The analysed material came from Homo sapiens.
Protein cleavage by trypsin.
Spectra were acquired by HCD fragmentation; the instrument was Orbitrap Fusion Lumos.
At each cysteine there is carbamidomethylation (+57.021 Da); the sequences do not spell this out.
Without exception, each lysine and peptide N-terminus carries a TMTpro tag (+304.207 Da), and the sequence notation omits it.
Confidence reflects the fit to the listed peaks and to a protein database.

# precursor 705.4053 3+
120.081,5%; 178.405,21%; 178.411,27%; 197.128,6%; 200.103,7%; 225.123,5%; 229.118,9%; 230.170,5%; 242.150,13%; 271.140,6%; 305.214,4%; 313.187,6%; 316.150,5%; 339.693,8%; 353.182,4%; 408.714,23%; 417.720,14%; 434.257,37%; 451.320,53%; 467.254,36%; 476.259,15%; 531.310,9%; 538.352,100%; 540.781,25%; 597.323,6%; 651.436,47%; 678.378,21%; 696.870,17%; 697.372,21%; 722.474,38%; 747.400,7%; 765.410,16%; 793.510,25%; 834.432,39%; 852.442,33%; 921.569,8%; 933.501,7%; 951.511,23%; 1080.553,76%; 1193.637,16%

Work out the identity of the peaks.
{"120.08": "F immonium", "200.10": "int QA", "229.12": "int VE", "242.15": "int IQ", "271.14": "int QAA", "305.21": "tag ion", "313.19": "int IQA", "316.15": "int SVE", "434.26": "b1", "451.32": "y1", "531.31": "b2", "538.35": "y2", "651.44": "y3", "678.38": "b3", "722.47": "y4", "747.40": "b4-H2O", "765.41": "b4", "793.51": "y5", "834.43": "b5-H2O", "852.44": "b5", "921.57": "y6", "933.50": "b6-H2O", "951.51": "b6", "1080.55": "b7", "1193.64": "b8"}

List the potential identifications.
EPFSSVEIQAALSK
Conf.: 0.99

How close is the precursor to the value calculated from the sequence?
The error is +1.2 ppm, given a calculated m/z of 705.4045.

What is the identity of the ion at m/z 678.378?
It is b3 at m/z 678.378: the first 3 residues (EPF), charge 1+.

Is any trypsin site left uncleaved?
Missed cleavages: none.

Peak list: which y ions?
y1, y2, y3, y4, y5 and y6.